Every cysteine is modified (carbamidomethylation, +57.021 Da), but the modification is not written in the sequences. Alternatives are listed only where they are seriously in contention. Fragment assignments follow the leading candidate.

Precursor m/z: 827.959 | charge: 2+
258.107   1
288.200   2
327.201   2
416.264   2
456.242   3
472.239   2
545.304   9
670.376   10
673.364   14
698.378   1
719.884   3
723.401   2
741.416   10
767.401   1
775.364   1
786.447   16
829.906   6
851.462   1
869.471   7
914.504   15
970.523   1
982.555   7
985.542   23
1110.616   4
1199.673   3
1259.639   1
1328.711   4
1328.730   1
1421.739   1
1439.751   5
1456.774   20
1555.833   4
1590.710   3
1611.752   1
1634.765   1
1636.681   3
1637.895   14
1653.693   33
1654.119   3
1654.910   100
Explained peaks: internal QE 258.107; y2 288.200; b3 327.201; y3 416.264; b4 456.242; internal QEK[+86.0368] 472.239; y4 545.304; b5 670.376; y5 673.364; y11-18^2 719.884; b6-18 723.401; b6 741.416; y6 786.447; b7-18 851.462; b7 869.471; y7 914.504; b8 982.555; y8 985.542; b9 1110.616; y9 1199.673; y10 1328.711; y11-17 1439.751; y11 1456.774; y12 1555.833; precursor 1654.910
Proposed sequence: VVQEK[+86.0368]AQLQEQLR, 90%
Modifications: hydroxyisobutyrylation on K5 | Bond coverage: 11 of 12 | Taxon: Mus musculus | Measured neutral mass: 1653.903 Da | Residues whose order the peaks leave open: L12-R13

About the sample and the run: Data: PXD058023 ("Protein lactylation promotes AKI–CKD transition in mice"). Species sampled: Mus musculus. The sample: material: kidney. The proteins had been digested by trypsin. What were the spectra measured on? timsTOF Pro. The software merged each recognised isotope cluster into one peak at charge 1.